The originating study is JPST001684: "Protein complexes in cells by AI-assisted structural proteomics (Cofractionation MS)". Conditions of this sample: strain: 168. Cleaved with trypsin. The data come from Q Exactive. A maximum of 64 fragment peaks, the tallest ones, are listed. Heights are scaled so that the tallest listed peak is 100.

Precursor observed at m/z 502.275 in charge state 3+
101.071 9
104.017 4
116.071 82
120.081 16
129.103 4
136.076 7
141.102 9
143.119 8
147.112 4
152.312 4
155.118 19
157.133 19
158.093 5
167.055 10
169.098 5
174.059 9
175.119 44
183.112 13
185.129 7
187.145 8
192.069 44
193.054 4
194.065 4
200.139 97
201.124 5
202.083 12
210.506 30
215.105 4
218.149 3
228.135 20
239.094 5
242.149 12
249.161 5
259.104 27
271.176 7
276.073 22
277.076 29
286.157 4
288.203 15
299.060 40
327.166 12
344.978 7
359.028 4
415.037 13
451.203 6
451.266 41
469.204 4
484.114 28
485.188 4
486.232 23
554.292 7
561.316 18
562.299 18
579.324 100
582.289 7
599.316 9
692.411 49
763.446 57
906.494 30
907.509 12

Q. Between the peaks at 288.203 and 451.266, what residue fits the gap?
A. It works out to 163.063, which fits tyrosine (Y) (residue mass 163.063).

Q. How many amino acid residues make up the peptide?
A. Peptide length = 13 residues.

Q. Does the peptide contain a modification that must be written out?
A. Modifications to report: none.

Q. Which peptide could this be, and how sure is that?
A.
* NITNGLEAIQYLR [0.99]

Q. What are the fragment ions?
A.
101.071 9 imm. Q
104.017 4 ?
116.071 82 ?
120.081 16 ?
129.103 4 ?
136.076 7 imm. Y
141.102 9 ?
143.119 8 ?
147.112 4 ?
152.312 4 ?
155.118 19 ?
157.133 19 internal AI-28
158.093 5 y1-17
167.055 10 ?
169.098 5 ?
174.059 9 ?
175.119 44 y1
183.112 13 ?
185.129 7 internal AI
187.145 8 ?
192.069 44 ?
193.054 4 ?
194.065 4 ?
200.139 97 a2
201.124 5 ?
202.083 12 ?
210.506 30 ?
215.105 4 ?
218.149 3 ?
228.135 20 b2
239.094 5 ?
242.149 12 internal IQ
249.161 5 ?
259.104 27 ?
271.176 7 y2-17
276.073 22 ?
277.076 29 ?
286.157 4 ?
288.203 15 y2
299.060 40 ?
327.166 12 ?
344.978 7 ?
359.028 4 ?
415.037 13 ?
451.203 6 ?
451.266 41 y3
469.204 4 ?
484.114 28 ?
485.188 4 ?
486.232 23 ?
554.292 7 ?
561.316 18 y4-18
562.299 18 y4-17
579.324 100 y4
582.289 7 ?
599.316 9 ?
692.411 49 y5
763.446 57 y6
906.494 30 ?
907.509 12 ?

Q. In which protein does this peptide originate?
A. 2-oxoglutarate dehydrogenase E1 component (sucA, A0A8I2B9L9), residues 135 to 147 (not unique: other genes encoding it, 1).

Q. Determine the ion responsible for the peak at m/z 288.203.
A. Ion: y2. m/z: 288.203. Corresponds to the last 2 residues (LR), charge 1+.